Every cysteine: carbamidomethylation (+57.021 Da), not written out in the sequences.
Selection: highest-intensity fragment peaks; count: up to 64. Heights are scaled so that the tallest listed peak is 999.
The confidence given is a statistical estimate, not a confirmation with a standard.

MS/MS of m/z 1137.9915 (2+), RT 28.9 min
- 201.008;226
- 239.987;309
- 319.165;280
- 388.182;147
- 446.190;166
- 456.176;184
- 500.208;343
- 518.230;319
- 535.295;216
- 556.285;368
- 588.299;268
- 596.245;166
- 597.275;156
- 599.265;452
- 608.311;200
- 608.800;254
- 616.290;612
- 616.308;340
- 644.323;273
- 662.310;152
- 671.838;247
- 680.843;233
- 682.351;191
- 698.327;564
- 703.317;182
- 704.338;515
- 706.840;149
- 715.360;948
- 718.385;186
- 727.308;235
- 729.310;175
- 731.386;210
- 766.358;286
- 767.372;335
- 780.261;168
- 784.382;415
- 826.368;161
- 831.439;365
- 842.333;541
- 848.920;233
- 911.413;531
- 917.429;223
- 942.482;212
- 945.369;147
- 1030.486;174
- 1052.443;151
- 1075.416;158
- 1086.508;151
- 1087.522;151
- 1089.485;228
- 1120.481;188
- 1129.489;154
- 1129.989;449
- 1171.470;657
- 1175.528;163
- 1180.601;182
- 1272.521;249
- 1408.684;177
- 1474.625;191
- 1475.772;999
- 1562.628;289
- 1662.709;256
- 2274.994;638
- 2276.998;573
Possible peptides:
1. ATTNEVVSNSTPMTN[Deamidated]GGYMN[Deamidated]GK | 75%
2. other | 25%
Measured neutral mass: 2273.968 Da
Fragment ions:
319.165 y3+
388.182 b4+
446.190 int(TTNE)
588.299 a6+
596.245 y5-NH3+
599.265 b6-NH3+
616.290 b6+
698.327 b7-NH3+
715.360 b7+
727.308 y7+
784.382 b8-H2O+
842.333 y8+
1086.508 b11-H2O+
1129.489 precursor-NH3++
1171.470 y11+
1272.521 y12+
1662.709 b17+
2274.994 precursor+

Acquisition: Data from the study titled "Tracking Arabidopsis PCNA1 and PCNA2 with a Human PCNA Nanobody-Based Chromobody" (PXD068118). The specimen is from Arabidopsis thaliana. Sample details: material: flower buds; genotype: pPCNA1-PCNA1-TagRFP expressing; treatment: pull-down with RFP-Trap; extract: formaldehyde cross-linked RFP-Trap immunoprecipitate. Proteolytic enzyme: trypsin. The instrument used was timsTOF Pro 2.